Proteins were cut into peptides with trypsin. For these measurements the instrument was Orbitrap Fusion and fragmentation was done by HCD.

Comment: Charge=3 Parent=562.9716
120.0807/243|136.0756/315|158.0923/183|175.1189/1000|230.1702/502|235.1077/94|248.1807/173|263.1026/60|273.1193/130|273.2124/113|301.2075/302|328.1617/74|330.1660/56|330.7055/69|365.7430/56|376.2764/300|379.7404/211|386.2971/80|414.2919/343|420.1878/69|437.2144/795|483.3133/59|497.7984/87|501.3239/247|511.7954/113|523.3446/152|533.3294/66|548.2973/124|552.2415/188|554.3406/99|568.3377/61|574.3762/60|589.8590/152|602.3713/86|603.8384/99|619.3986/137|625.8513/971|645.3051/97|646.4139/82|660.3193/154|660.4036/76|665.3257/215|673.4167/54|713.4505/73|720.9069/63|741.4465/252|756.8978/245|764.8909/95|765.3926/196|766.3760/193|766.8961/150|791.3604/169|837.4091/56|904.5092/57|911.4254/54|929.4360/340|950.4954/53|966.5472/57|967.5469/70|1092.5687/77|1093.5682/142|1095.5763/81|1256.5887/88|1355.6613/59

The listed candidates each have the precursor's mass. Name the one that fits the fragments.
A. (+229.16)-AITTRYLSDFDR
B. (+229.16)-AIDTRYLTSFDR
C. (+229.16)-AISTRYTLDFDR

The answer is (+229.16)-AISTRYTLDFDR, option C. Matched b and y ions by option: 8 for A, 6 for B and 15 for C.

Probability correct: 0.99
Explained peaks: {"120.08": "imm F", "136.08": "imm Y", "158.09": "y1-NH3+", "175.12": "y1+", "230.17": "cleaved tag", "235.11": "int(DF-CO)", "263.10": "int(DF)", "273.12": "y2-NH3+", "273.21": "a1+", "301.21": "b1+", "330.17": "int(TLD)", "379.74": "b5++", "386.30": "a2+", "414.29": "b2+", "420.19": "y3-NH3+", "437.21": "y3+", "483.31": "b3-H2O+", "501.32": "b3+", "511.80": "b7++", "552.24": "y4+", "568.34": "b8++", "574.38": "a4+", "602.37": "b4+", "625.85": "b9++", "665.33": "y5+", "741.45": "b5-NH3+", "756.90": "b11++", "766.38": "y6+", "904.51": "b6-NH3+", "911.43": "y7-H2O+", "929.44": "y7+", "1256.59": "y10-NH3+"}